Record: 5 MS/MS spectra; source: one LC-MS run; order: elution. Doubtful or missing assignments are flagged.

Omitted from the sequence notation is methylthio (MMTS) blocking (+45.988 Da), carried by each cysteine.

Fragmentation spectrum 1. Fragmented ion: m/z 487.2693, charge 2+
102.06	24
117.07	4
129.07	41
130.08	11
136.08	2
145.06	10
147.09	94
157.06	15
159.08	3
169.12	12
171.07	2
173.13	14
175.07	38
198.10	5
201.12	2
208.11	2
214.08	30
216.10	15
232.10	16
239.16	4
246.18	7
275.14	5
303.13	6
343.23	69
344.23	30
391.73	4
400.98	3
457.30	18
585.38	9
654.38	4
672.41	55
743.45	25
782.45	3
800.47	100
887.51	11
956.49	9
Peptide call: unidentified
Measured neutral mass: 972.524 Da

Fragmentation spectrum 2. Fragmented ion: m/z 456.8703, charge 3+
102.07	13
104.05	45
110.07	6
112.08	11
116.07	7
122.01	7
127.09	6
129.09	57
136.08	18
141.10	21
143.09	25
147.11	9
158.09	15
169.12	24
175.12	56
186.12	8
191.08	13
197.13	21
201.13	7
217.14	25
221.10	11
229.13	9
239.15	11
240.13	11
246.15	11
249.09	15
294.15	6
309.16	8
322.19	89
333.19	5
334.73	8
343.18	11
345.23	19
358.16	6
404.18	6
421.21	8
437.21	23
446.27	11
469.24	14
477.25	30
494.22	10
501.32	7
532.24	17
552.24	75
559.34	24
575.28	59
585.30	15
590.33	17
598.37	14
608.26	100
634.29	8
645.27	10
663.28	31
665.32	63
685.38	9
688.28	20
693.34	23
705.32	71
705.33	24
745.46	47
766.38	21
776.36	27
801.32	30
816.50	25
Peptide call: unidentified
Measured neutral mass: 1367.589 Da

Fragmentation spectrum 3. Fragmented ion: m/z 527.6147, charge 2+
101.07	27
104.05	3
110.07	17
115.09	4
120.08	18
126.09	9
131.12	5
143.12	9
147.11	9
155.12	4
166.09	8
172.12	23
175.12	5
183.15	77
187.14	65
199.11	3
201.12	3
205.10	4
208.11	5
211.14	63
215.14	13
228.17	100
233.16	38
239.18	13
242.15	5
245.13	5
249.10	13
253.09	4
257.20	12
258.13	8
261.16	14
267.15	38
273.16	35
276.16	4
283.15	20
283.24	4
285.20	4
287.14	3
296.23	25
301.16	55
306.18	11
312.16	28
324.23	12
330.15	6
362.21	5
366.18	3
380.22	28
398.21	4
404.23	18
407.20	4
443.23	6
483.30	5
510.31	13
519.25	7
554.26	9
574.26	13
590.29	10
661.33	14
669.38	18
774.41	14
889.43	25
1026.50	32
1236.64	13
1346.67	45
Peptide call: no reliable match
Measured neutral mass: 1053.215 Da
Part of the spectrum fits: TLQPLHDLAADAASR, 3+, precursor 526.95. Ions: y1 175.12, b2 215.14, y4 404.23, y5 519.25, y6 590.29, y7 661.33, y8 774.41, y9 889.43, y10 1026.50, y12 1236.64

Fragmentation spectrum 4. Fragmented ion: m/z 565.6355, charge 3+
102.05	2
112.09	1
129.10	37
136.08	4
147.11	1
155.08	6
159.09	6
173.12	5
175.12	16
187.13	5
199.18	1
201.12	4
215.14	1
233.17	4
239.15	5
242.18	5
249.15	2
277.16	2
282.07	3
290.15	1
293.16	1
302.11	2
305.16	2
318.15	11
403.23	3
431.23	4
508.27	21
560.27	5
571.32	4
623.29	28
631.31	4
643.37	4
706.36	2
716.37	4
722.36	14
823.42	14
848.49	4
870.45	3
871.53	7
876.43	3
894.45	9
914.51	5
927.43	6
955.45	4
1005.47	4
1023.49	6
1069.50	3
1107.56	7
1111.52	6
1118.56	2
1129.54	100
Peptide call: LKPGYLEATVDWFR [secure]
Mass error: +1.1 ppm
Measured neutral mass: 1693.885 Da
Residues whose order the peaks leave open: L1-L6, W12-F13
Peak assignments:
112.09  imm(R-17)
136.08  imm(Y)
159.09  imm(W)
175.12  y1
305.16  y2-17
318.15  int PGY
431.23  int PGYL
508.27  y3
623.29  y4
631.31  int PGYLEA
722.36  y5
823.42  y6
876.43  y7-18
894.45  y7
1005.47  y8-18
1023.49  y8
1118.56  y9-18

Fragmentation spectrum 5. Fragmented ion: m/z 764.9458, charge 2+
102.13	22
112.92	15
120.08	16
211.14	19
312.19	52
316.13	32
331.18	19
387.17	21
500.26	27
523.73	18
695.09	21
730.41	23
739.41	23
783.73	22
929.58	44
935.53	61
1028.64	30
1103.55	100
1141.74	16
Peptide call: no reliable match
Measured neutral mass: 1527.877 Da

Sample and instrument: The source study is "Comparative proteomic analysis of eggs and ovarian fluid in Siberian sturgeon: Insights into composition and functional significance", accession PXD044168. Source species: Acipenser baerii. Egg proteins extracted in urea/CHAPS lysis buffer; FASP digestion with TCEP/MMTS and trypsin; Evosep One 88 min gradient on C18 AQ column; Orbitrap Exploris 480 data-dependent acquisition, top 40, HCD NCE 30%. Proteolytic enzyme: trypsin. These spectra were measured on Orbitrap Exploris 480.